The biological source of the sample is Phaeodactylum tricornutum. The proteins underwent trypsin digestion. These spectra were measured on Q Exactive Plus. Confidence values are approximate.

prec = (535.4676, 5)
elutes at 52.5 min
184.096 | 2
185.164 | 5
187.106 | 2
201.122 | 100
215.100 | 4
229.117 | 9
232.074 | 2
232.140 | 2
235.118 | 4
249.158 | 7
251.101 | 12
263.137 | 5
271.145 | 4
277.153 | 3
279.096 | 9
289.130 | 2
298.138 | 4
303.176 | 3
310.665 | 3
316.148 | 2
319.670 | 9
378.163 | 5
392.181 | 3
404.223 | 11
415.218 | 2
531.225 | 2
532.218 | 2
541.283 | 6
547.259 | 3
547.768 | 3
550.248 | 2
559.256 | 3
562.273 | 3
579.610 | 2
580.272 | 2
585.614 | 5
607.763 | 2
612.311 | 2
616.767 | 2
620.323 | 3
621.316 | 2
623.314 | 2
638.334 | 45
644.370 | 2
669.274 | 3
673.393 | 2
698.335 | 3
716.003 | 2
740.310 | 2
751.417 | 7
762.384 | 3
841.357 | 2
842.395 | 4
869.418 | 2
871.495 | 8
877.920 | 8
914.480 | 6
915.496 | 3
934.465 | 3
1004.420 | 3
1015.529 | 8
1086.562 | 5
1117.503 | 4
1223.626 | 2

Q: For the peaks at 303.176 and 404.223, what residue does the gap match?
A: Gap: 101.047 | Match: threonine (T) | Residue mass: 101.048

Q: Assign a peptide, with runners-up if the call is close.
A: DISLVDYIAC(+57.02)KGDHATYLPHTAGR (confidence 99%)

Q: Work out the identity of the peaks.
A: 187.106 is int. VD-CO; 201.122 is a2; 215.100 is int. VD; 229.117 is b2; 232.074 is int. AC(+57.02); 232.140 is y2; 235.118 is int. PH; 249.158 is int. YI-CO; 251.101 is int. DY-CO; 271.145 is y5(2+); 277.153 is int. YI; 279.096 is int. DY; 289.130 is int. C(+57.02)K; 298.138 is b3-H2O; 303.176 is y3; 310.665 is y6-H2O(2+); 316.148 is b3; 319.670 is y6(2+); 378.163 is int. VDY; 392.181 is int. DYI; 404.223 is y4; 415.218 is int. SLVD; 541.283 is y5; 585.614 is y16(3+); 612.311 is y11(2+); 620.323 is y6-H2O; 623.314 is y17(3+); 638.334 is y6; 698.335 is y13(2+); 716.003 is y19(3+); 751.417 is y7; 762.384 is y14(2+); 842.395 is y15(2+); 877.920 is y16(2+); 914.480 is y8; 934.465 is y17(2+); 1015.529 is y9; 1086.562 is y10; 1223.626 is y11

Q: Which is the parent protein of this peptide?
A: Small ribosomal subunit protein uS7 domain-containing protein (PHATRDRAFT_29097, B7G544), residues 53 to 76.

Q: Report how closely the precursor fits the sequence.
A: Computed m/z 535.4676, giving 0.0 ppm error.

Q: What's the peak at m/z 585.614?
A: Assignment for m/z 585.614: y16(3+), i.e. the last 16 residues (ACKGDHATYLPHTAGR), charge 3+.

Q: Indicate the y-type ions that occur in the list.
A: y2, y3, y4, y5, y6, y7, y8, y9, y10, y11, y13, y14, y15, y16, y17 and y19.